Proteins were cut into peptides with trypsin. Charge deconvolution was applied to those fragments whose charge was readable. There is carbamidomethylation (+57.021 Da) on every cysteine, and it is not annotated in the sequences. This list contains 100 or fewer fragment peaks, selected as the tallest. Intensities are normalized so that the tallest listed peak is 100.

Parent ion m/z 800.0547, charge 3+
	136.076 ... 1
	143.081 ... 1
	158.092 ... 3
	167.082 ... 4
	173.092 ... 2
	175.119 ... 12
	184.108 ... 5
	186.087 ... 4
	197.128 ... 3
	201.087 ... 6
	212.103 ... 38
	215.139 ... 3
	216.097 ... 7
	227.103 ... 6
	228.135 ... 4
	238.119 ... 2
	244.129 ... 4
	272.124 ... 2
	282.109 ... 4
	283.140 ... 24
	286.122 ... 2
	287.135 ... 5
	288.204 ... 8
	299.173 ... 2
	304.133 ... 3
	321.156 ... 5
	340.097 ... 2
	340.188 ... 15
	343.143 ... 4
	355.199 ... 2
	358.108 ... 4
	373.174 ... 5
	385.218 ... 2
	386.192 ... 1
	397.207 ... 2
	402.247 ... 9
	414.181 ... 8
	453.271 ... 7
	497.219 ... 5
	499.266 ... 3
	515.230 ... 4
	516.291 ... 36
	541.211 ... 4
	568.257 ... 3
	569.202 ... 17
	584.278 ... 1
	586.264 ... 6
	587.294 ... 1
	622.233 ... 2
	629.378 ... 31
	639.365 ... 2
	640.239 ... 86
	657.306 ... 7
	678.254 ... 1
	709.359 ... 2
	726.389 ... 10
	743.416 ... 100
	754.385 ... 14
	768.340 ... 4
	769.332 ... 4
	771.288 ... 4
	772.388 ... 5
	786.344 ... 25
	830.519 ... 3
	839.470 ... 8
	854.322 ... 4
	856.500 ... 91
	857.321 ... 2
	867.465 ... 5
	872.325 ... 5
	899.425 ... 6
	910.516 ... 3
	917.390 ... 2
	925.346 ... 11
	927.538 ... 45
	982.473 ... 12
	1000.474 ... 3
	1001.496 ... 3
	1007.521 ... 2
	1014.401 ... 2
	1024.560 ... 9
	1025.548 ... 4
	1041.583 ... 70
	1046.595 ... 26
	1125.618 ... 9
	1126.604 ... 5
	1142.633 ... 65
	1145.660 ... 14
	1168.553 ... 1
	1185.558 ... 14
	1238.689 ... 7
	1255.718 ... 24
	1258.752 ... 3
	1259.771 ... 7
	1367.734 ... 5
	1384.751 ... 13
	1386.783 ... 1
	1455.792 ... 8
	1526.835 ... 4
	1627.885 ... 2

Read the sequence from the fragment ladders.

The precursor ion at m/z 800.0547 carries charge 3+, so its neutral mass is 2397.142 Da.

With water plus a proton (19.018) as the starting point, the y ladder from the C-terminus reads:
y1 175.119: +156.101 = R
y2 288.204: +113.085 = L/I
y3 402.247: +114.043 = N
y4 516.291: +114.044 = N
y5 629.378: +113.087 = L/I
y6 743.416: +114.038 = N
y7 856.500: +113.084 = L/I
y8 927.538: +71.038 = A
y9 1041.583: +114.045 = N
y10 1142.633: +101.050 = T
y11 1255.718: +113.085 = L/I
y12 1384.751: +129.033 = E
y13 1455.792: +71.041 = A
y14 1526.835: +71.043 = A
y15 1627.885: +101.050 = T
Gap from the last y ion to MH+: 770.26 = unidentified residues

The b-ion series, read from the N-terminus, with a start of 1.007 (one proton):
b 358.108: +357.101 = unidentified residues
b 569.202: +211.094 = possibly N + P (order not shown)
b 640.239: +71.037 = A
b 771.288: +131.049 = M
b 872.325: +101.037 = T
b 1014.401: +142.076 = a gap consistent with A + A

Putting the steps together: (357.101 Da)(211.094 Da)AMTAAELTNALNLNNLR. This is not a full sequence. L = Leu or Ile.

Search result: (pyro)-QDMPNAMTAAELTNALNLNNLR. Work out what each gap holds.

The gap of 357.101 is (pyro)-QDM, calculated 357.099.
The gap of 211.094 is PN, calculated 211.096.
Calculated mass 2397.142 Da; observed 2397.142 Da.

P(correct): 0.99
Peak identities:
143.081  int. AA
158.092  y1-NH3
173.092  int. TA
175.119  y1
184.108  int. PN-CO
186.087  int. NA
197.128  int. LT-H2O
201.087  int. AE
212.103  int. PN
215.139  int. LT
216.097  int. TN
228.135  int. LN
244.129  int. TAA
272.124  int. AAE
283.140  int. PNA
286.122  int. AMT-H2O
287.135  int. TNA
288.204  y2
299.173  int. NAL
304.133  int. AMT
340.097  b3-H2O
343.143  int. MPN
358.108  b3
373.174  int. TAAE
385.218  y3-NH3
402.247  y3
414.181  int. MPNA
499.266  y4-NH3
515.230  int. PNAMT
516.291  y4
541.211  a5
569.202  b5
586.264  int. PNAMTA
622.233  b6-H2O
629.378  y5
640.239  b6
726.389  y6-NH3
743.416  y6
771.288  b7
839.470  y7-NH3
854.322  b8-H2O
856.500  y7
872.325  b8
910.516  y8-NH3
925.346  b9-H2O
927.538  y8
1014.401  b10
1024.560  y9-NH3
1041.583  y9
1125.618  y10-NH3
1142.633  y10
1238.689  y11-NH3
1255.718  y11
1367.734  y12-NH3
1384.751  y12
1455.792  y13
1526.835  y14
1627.885  y15